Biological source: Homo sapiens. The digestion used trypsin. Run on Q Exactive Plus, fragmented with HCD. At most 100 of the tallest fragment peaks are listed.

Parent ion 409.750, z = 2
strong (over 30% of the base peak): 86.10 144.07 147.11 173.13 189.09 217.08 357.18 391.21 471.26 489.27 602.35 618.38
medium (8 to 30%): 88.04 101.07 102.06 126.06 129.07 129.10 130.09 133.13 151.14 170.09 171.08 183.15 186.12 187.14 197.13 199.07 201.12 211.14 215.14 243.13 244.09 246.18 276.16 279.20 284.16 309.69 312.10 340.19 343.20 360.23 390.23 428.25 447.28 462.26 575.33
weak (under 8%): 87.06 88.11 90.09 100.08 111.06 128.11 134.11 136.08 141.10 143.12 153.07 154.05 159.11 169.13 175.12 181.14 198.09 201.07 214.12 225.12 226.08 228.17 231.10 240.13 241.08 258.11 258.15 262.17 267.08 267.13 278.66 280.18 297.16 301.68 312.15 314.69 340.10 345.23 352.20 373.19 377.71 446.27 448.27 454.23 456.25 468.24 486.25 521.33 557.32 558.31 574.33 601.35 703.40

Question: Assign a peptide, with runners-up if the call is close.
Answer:
- TVPIEQK[+4.0251] | 95%

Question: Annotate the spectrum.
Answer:
a2+: 173.13
Imm-L/I: 86.10
y5+: 618.38
y3-NH3+: 391.21
y5++: 309.69
y1+: 151.14
Imm-Q: 101.07
b2+: 201.12
y1-H2O+: 133.13
Imm-E: 102.06
y3-H2O+: 390.23
int PIE: 340.19
y2+: 279.20
y4+: 521.33
y2-NH3+: 262.17
y1-NH3+: 134.11
int PIEQ: 468.24
y5-NH3+: 601.35

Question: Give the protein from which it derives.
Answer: NEDD4-binding protein 1 (N4BP1, O75113), residues 465 to 471.

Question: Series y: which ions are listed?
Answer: y1, y2, y4 and y5.

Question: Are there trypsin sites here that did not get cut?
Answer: Zero.

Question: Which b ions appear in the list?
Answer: b2.